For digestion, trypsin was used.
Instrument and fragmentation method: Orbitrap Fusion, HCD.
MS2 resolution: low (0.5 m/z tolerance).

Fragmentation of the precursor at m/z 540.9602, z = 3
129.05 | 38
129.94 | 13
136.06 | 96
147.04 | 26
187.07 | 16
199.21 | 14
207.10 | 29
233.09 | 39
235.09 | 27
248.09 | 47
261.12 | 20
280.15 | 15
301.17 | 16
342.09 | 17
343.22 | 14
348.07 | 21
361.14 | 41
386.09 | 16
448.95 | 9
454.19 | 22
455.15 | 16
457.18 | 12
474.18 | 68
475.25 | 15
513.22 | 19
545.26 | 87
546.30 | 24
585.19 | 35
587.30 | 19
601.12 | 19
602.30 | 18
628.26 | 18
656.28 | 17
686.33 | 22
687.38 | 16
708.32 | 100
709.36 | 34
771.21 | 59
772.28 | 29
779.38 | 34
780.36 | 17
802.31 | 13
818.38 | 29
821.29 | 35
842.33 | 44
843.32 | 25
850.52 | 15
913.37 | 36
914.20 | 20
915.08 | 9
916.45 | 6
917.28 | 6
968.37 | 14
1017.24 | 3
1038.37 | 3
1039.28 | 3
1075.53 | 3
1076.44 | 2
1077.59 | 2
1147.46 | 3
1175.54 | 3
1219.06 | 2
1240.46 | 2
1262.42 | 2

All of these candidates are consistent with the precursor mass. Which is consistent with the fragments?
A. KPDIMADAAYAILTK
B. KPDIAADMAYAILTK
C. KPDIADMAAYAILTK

It is A, KPDIMADAAYAILTK.

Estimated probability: 99%
Peak identities: 129.05 y1-18, 136.06 Y immonium, 147.04 y1, 248.09 y2, 361.14 y3, 386.09 b7(2+), 454.19 b4, 457.18 b9(2+) or y4-17, 474.18 y4, 475.25 y4+i, 545.26 y5, 546.30 y5+i, 585.19 b5, 628.26 a6, 656.28 b6, 708.32 y6, 709.36 y6+i, 771.21 b7, 772.28 b7+i, 779.38 y7, 780.36 y7+i, 842.33 b8, 843.32 b8+i, 850.52 y8, 913.37 b9, 914.20 b9+i, 1076.44 b10, 1147.46 b11